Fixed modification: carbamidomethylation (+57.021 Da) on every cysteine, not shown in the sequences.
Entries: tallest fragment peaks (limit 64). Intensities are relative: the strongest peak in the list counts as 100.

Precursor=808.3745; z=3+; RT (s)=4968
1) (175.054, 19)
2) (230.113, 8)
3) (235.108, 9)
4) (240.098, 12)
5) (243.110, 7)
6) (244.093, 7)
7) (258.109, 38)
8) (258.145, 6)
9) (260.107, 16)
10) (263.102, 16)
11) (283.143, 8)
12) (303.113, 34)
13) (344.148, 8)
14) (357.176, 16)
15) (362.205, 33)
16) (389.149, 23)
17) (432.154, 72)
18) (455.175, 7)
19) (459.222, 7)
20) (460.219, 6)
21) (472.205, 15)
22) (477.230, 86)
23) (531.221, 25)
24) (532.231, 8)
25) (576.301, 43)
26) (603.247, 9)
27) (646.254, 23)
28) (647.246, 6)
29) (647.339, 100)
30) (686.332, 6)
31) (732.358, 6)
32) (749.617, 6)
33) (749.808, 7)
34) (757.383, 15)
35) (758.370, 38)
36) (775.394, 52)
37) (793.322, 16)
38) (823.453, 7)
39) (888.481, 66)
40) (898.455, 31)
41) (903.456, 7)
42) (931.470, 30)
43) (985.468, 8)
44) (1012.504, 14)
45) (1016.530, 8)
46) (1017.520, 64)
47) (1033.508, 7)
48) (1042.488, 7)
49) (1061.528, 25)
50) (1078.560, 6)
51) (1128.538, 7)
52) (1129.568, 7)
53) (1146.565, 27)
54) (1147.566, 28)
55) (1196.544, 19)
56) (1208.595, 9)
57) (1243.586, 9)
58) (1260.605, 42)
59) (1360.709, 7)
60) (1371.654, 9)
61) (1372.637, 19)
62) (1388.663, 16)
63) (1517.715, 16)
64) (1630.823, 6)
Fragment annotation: 362.205 = y(3), 477.230 = y(4), 576.301 = y(5), 647.339 = y(6), 775.394 = y(7), 888.481 = y(8), 1017.520 = y(9), 1146.565 = y(10), 1260.605 = y(11), 1388.663 = y(12), 1517.715 = y(13), 175.054 = b(1), 303.113 = b(2), 432.154 = b(3), 531.221 = b(4), 646.254 = b(5), 793.322 = b(6), 258.145 = y(2)-NH3, 459.222 = y(4)-H2O, 230.113 = y(4)-H2O²⁺, 757.383 = y(7)-H2O, 758.370 = y(7)-NH3, 1128.538 = y(10)-H2O, 1243.586 = y(11)-NH3, 1371.654 = y(12)-NH3, 686.332 = y(12)-NH3²⁺, 235.108 = int(DF-CO), 240.098 = int(QE-H2O), 243.110 = int(QN), 244.093 = int(NE), 258.109 = int(QE), 263.102 = int(DF), 344.148 = int(EVD), 357.176 = int(QEV), 472.205 = int(QEVD), 1147.566 = y(10) iso1
Candidate sequences:
1. (carb)-MQEVDFLEQNEELQAVDSQK, probability 0.99
Calculated mass: 2422.0958 Da
Error: +2.4 ppm
Protein: Zinc finger protein 644 (ZNF644, Q9H582)
Protein positions: 320-339
Protein's organism: Homo sapiens
Order not shown by the fragments: S18-K20

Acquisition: The sample material stems from Homo sapiens. Sample details: strain: U2OS; treatment: hydroxyurea; time: 24 h; extract: His10-SUMO-2 conjugate purification (denaturing). Protease: trypsin. Frag. method: HCD.